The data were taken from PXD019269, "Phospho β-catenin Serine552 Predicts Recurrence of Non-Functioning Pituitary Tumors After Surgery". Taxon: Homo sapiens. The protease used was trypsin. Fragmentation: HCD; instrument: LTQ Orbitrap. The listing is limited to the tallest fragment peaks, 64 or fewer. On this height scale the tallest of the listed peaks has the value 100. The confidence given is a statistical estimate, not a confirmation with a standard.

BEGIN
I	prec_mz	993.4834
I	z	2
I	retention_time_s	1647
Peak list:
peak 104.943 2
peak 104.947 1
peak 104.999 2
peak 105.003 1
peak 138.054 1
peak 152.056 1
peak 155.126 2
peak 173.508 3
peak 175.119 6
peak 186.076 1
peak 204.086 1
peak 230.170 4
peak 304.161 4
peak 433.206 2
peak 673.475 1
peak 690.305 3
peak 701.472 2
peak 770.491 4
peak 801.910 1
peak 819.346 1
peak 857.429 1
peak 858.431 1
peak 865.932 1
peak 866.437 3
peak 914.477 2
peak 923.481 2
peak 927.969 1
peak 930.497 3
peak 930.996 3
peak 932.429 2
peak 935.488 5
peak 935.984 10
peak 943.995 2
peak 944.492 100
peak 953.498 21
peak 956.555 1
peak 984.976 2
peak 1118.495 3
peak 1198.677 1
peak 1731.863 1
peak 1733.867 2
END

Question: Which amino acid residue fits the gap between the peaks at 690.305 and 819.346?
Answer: It works out to 129.041, which fits glutamate (E) (residue mass 129.043).

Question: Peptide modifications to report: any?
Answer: Yes. On the peptide: a TMT 6/10/11-plex tag on the N-terminus, a TMT 6/10/11-plex tag on K3 and phosphorylation on S4.

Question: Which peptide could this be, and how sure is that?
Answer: [+229.1629]-GGK[+229.1629]S[+79.9663]GELEQEEER
Chance of being right: 99%
Alternative assignments: none

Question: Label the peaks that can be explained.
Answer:
  944.492 prec-H3PO4^2
  175.119 y(1)
  770.491 b(4)-H3PO4
  304.161 y(2)
  230.170 tag ion
  1118.495 y(9)
  690.305 y(5)
  932.429 y(7)
  433.206 y(3)
  984.976 prec-NH3^2
  701.472 b(3)
  1198.677 b(8)-H3PO4
  673.475 a(3)
  956.555 b(6)-H3PO4
  819.346 y(6)

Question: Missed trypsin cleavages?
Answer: The chain stayed uncut after K3, which makes 1.

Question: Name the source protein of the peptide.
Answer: Chromogranin-A (CHGA, P10645), residues 319 to 331.